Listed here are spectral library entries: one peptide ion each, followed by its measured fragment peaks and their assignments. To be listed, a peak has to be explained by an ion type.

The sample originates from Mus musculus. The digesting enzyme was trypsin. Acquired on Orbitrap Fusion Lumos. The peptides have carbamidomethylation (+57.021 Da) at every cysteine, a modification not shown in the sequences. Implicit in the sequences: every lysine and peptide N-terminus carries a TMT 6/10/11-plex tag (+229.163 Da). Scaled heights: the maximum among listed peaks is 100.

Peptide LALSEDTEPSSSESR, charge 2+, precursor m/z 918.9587
175.119:34 y1
230.170:100 whole tag
262.151:39 y2
315.260:28 a1
343.255:53 b1
386.296:16 a2
414.292:59 b2
527.376:30 b3
614.408:9 b4
732.314:10 y7-NH3
749.343:66 y7
858.477:39 b6
959.531:10 b7
979.432:38 y9
1088.565:10 b8
1089.565:14 b8 M+1
1494.666:10 y14
1495.663:13 y14 M+1
Confidence in the match: very strong, 99%